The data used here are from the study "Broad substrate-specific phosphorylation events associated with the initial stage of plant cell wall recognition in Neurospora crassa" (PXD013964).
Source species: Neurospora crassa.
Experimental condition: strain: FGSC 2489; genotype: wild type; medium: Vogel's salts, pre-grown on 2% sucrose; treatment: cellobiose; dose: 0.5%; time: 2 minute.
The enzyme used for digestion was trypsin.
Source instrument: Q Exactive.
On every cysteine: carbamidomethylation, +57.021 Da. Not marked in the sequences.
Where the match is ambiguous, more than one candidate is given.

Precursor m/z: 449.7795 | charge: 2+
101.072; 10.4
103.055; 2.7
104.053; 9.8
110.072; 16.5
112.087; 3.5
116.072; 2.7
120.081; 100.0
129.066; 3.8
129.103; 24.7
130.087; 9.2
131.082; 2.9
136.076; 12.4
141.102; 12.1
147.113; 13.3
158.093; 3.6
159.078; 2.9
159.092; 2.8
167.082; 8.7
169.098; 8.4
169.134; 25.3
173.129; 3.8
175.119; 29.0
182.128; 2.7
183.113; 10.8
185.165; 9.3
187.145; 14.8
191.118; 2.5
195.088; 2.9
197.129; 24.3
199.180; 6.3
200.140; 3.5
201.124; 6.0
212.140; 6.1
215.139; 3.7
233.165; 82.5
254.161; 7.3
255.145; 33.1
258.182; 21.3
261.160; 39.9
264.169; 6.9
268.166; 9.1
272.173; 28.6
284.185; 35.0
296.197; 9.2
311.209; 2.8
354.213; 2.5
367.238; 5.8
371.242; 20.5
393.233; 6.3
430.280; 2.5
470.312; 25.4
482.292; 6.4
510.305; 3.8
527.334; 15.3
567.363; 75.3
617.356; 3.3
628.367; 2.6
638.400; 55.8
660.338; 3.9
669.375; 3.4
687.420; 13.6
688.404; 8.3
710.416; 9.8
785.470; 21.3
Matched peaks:
mz,ion
175.119,y1
272.173,y2
371.242,y3
470.312,y4
567.363,y5
284.185,y5^2
638.400,y6
785.470,y7
393.233,y7^2
261.160,b2
158.093,y1-17
254.161,y2-18
255.145,y2-17
354.213,y3-17
510.305,b5-18
233.165,a2
141.102,int AP-28
169.098,int AP
169.134,int PV-28
197.129,int PV
268.166,int APV
296.197,int PVV
367.238,int APVV
112.087,immonium R-17
120.081,immonium F
Proposed peptide: IFAPVVPR 99%
Modified residues: none
Calculated mass: 897.5436 Da
Bonds covered: 7 of 7
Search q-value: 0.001
Source protein: non-chaperonin molecular chaperone ATPase (hsp70-2, Q7RW06)
Position in protein: 385-392
Measured neutral mass: 897.544 Da
Residues whose order the peaks leave open: none